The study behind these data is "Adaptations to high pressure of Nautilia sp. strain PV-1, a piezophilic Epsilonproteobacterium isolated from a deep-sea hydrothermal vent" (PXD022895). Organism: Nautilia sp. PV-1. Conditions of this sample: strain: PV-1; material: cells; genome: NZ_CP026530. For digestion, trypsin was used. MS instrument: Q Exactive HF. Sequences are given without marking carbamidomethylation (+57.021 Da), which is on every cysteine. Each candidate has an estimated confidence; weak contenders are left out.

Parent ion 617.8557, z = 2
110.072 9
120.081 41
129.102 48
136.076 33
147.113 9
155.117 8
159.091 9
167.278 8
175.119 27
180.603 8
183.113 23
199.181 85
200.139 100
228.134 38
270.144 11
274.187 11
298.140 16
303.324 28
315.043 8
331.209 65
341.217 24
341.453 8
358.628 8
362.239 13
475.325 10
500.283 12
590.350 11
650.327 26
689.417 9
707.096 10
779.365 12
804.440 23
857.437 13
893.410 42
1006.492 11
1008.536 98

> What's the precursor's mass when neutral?
1233.697 Da, found by subtracting 1.00728 from the m/z and multiplying the difference by 2.

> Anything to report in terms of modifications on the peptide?
No.

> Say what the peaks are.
{"immonium F": 120.081, "y1-H2O": 129.102, "y1": 147.113, "a2": 199.181, "y3": 362.239, "y4": 475.325, "y5": 590.350, "y6": 689.417, "y7": 804.440, "y9": 1008.536}

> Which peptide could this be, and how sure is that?
IIGFDVDISKK
Est. probability: 0.99